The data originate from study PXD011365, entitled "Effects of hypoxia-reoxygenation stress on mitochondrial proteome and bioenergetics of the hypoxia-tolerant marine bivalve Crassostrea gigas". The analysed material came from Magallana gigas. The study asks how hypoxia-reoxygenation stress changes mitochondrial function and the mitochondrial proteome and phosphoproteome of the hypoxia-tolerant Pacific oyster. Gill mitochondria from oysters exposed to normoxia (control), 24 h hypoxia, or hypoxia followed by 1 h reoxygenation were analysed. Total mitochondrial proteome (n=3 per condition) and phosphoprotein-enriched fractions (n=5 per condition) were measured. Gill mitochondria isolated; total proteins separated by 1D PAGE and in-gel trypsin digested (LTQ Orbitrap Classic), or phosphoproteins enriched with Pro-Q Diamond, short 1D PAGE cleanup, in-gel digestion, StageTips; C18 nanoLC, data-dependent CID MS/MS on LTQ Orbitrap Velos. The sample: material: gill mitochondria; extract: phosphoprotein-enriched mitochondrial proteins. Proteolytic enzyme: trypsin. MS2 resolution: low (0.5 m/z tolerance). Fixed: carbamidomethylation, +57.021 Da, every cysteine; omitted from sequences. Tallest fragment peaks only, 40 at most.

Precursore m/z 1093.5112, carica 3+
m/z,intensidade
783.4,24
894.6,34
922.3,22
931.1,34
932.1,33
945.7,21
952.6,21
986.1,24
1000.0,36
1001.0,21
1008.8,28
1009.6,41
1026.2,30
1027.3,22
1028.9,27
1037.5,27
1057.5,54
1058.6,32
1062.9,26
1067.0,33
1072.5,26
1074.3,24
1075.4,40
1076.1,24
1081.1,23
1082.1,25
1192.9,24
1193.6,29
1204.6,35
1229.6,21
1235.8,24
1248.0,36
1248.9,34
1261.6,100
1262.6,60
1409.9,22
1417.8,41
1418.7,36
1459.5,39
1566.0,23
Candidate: LGEAHSQ[Deamidated]TEM[Oxidation]SDLIGQFGVGFYSSFLVADR (25%); LGEAHSQTEM[Oxidation]SDLIGQ[Deamidated]FGVGFYSSFLVADR (10%)
Same sequence; the site is what is uncertain.
Precursor neutral mass: 3277.512 Da
Assigned peaks (top candidate): 894.6 [y8]; 1057.5 [y9]; 1204.6 [y10]; 1261.6 [y11]; 1417.8 [y13]; 1009.6 [b19 2+]; 1192.9 [b22 2+]; 1459.5 [b27 2+]; 1028.9 [b20-H2O 2+]; 1058.6 [y9 isotope]; 1262.6 [y11 isotope]; 1418.7 [y13 isotope]